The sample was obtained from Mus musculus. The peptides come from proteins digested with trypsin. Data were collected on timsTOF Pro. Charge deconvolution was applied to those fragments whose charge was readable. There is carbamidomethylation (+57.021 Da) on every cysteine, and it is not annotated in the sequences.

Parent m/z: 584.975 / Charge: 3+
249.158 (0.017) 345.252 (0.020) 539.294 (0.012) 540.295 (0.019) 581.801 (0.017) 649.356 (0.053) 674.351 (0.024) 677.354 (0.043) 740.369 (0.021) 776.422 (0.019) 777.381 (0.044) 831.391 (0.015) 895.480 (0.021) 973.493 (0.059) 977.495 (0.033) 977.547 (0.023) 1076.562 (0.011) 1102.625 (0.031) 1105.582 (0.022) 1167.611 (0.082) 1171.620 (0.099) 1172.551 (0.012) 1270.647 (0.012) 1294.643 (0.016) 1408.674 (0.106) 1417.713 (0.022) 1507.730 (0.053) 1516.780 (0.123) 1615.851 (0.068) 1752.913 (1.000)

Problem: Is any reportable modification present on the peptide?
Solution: Yes, the peptide carries lactylation on K8.

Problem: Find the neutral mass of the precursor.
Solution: Mass (neutral) 1751.903 Da, computed as (m/z − 1.00728) × 3.

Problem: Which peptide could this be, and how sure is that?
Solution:
1) HVVFGHVK(lac)EGMDVVK | high, 90%

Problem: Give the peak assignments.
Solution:
* 345.252 = y3
* 777.381 = y7
* 977.495 = y8
* 1076.562 = y9
* 1270.647 = y11
* 1417.713 = y12
* 1516.780 = y13
* 1615.851 = y14
* 540.295 = b5
* 677.354 = b6
* 776.422 = b7
* 1105.582 = b9
* 581.801 = b10^2
* 1408.674 = b12
* 1507.730 = b13
* 649.356 = a6
* 1752.913 = precursor

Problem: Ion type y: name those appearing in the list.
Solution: y3, y7, y8, y9, y11, y12, y13 and y14.

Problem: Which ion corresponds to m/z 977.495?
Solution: Peak at m/z 977.495, assigned y8: the last 8 residues (KEGMDVVK), charge 1+.

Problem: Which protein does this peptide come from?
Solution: Peptidyl-prolyl cis-trans isomerase F, mitochondrial (Ppif, Q99KR7), residues 167 to 181.